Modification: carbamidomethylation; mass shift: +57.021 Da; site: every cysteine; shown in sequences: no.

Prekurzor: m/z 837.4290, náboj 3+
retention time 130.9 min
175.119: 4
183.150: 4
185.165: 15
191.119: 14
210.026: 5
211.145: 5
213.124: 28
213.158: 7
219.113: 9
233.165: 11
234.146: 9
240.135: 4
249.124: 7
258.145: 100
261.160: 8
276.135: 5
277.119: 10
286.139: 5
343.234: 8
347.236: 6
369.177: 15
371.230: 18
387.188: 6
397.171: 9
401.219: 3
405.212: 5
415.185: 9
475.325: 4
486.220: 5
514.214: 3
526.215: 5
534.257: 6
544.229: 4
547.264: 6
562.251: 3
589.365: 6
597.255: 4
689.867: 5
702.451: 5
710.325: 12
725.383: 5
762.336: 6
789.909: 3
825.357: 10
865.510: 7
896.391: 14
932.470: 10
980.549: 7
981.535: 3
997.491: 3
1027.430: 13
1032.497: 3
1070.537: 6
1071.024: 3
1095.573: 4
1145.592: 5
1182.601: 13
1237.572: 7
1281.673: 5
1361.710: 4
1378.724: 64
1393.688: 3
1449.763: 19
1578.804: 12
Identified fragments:
- 234.146: y2
- 475.325: y4
- 589.365: y5
- 702.451: y6
- 865.510: y7
- 980.549: y8
- 1095.573: y9
- 1182.601: y10
- 1281.673: y11
- 1378.724: y12
- 689.867: y12²⁺
- 1449.763: y13
- 725.383: y13²⁺
- 1578.804: y14
- 789.909: y14²⁺
- 1070.537: y19²⁺
- 258.145: b3
- 371.230: b4
- 932.470: b9
- 1361.710: y12-NH3
- 240.135: b3-H2O
- 343.234: a4
- 233.165: internal IF-CO
- 249.124: internal FE-CO
- 261.160: internal IF
- 277.119: internal FE
- 286.139: internal N(+0.98)GI
- 415.185: internal EN(+0.98)GI
- 514.214: internal PVSDD
Suggested sequence: SAVIFEN(+0.98)GIEAPVSDDYLNKLSK
Match confidence: 0.90
Modifications: deamidation on N7
Bonds covered: 14 of 22
Protein's organism: Leishmania tarentolae
Neutral mass: 2509.265 Da
Order taken from the database: S1-V3, F5-I9, K20-L21, S22-K23

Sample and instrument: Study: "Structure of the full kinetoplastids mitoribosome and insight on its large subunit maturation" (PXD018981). Species listed for the study: Leishmania tarentolae and Trypanosoma cruzi cruzi. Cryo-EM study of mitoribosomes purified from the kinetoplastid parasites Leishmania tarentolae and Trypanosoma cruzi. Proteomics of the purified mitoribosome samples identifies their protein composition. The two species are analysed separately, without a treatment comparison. The protein sample was treated with trypsin for digestion. Source instrument: Q Exactive.